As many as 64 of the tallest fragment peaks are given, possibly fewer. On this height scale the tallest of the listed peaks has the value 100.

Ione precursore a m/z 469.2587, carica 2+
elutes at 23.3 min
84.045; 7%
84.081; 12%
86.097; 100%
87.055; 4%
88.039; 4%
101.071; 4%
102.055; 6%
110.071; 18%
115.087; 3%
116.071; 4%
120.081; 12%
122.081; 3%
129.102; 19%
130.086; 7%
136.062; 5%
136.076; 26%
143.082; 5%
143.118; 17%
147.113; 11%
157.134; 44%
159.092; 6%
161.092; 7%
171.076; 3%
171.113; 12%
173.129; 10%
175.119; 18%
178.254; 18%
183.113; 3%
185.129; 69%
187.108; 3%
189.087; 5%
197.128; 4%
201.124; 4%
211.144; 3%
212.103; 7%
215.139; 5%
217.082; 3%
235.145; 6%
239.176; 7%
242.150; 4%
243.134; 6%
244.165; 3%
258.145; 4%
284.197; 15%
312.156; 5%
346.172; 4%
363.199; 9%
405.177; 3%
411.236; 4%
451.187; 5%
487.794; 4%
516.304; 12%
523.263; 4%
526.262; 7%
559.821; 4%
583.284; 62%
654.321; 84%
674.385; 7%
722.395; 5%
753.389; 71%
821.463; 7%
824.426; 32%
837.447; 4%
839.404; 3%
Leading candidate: IAVAGYSTR (confidence 99%)
PTMs: none; Calculated monoisotopic mass: 936.5029 Da; Bonds covered: 7 of 8; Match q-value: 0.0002; Protein: Dehydrogenase/reductase SDR family member 2, mitochondrial (DHRS2, Q13268); Termini: one end was not made by the enzyme; Order not fixed by the main ion series: S7-T8
Ion assignments:
175.119	y1
363.199	y3
526.262	y4
583.284	y5
654.321	y6
753.389	y7
824.426	y8
185.129	b2
284.197	b3
346.172	y3-NH3
157.134	a2
143.118	int(AV-CO)
161.092	int(ST-CO)
171.076	int(ST-H2O)
171.113	int(AV)
189.087	int(ST)
242.150	int(AVA)
86.097	L/I immonium
136.076	Y immonium

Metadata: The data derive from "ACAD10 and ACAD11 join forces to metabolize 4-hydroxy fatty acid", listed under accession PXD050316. The sample was sourced from Homo sapiens. Conditions of this sample: material: cell lysate affinity pull-down; extract: anti-HA pull-down. Proteins were digested with trypsin. These are HCD spectra acquired on Orbitrap Fusion Lumos.